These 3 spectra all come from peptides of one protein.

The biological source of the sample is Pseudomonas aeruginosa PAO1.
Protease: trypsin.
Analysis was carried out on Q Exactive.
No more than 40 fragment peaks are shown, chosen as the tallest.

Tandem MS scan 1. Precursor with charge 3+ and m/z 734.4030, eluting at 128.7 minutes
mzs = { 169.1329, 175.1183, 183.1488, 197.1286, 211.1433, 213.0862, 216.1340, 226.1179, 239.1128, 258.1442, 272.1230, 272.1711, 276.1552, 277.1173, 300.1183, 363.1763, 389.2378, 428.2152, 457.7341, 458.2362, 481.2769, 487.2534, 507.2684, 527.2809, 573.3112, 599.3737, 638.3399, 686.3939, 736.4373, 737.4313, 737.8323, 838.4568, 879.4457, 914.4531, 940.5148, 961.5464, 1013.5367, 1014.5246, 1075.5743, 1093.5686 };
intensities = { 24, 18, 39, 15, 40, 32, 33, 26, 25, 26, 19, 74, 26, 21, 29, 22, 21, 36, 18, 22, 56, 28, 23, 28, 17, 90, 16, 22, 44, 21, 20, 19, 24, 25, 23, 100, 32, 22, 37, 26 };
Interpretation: VPDSKPIFEINPQHPLIEK
Assignment confidence: 0.99
Runners-up: none
Interpreted peaks:
961.5464: y8
599.3737: y5
481.2769: y8 2+
736.4373: y6
211.1433: internal PI
183.1488: internal PI-CO
1075.5743: y9
428.2152: internal PDSK
216.1340: internal SK
213.0862: internal PD
1013.5367: b9
300.1183: internal PDS
487.2534: internal PIFE
527.2809: b5
226.1179: internal PQ
276.1552: y2
258.1442: y2-H2O
169.1329: a2
507.2684: b9 2+
363.1763: internal PQH
686.3939: internal PQHPLI
737.4313: b7
389.2378: y3
277.1173: internal FE
573.3112: internal PQHPL
197.1286: b2

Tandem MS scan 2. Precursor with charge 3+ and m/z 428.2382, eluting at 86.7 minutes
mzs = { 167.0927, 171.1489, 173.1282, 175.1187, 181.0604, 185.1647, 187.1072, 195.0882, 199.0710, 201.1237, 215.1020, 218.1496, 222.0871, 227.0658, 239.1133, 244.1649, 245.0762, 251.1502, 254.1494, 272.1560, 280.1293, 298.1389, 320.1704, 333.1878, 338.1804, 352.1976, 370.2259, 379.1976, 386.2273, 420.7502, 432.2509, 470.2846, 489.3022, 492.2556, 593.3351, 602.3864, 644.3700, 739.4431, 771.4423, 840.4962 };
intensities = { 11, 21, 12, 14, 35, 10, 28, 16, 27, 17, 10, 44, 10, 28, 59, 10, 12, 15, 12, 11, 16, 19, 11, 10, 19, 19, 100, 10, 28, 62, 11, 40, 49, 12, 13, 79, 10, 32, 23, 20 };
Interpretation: EDVVTHLGTIAK
Assignment confidence: 0.99
Runners-up: none
Interpreted peaks:
370.2259: y7 2+
602.3864: y6
420.7502: y8 2+
239.1133: internal TH
489.3022: y5
218.1496: y2
470.2846: y9 2+
739.4431: y7
187.1072: internal DV-CO
227.0658: b2-H2O
840.4962: y8
338.1804: internal VTH
352.1976: internal THL
201.1237: y2-NH3
251.1502: internal HL
245.0762: b2
320.1704: internal VTH-H2O
215.1020: internal DV

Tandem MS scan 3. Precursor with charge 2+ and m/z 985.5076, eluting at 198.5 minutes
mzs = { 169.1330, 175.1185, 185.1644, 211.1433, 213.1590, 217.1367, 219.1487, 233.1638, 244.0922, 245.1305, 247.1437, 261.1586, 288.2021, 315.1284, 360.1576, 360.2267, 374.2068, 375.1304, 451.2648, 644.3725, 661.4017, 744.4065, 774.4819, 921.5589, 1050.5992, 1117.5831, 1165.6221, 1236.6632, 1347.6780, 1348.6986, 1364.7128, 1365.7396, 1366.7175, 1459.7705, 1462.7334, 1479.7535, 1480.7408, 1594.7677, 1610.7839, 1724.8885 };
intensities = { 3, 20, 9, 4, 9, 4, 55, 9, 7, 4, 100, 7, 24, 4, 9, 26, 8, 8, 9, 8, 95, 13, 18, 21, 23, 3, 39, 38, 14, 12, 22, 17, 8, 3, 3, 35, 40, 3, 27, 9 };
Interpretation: VFIMDQADEFLPLYLR
Assignment confidence: 0.99
Runners-up: none
Interpreted peaks:
247.1437: b2
661.4017: y5
219.1487: a2
1165.6221: y9
1236.6632: y10
1479.7535: y12
1610.7839: y13
360.2267: b3
288.2021: y2
1050.5992: y8
1364.7128: y11
921.5589: y7
175.1185: y1
774.4819: y6
451.2648: y3
360.1576: internal IMD
233.1638: internal FI-CO
375.1304: internal MDQ
644.3725: y5-NH3
374.2068: internal PLY
244.0922: internal DQ
261.1586: internal FI
217.1367: internal IM-CO
211.1433: internal LP
245.1305: internal IM
315.1284: internal DQA

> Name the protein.
Chaperone protein HtpG (htpG, Q9I3C5).

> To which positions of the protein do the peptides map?
EDVVTHLGTIAK (91-102), VFIMDQADEFLPLYLR (310-325), VPDSKPIFEINPQHPLIEK (568-586).

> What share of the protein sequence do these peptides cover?
47 of 634 amino acid residues (7%).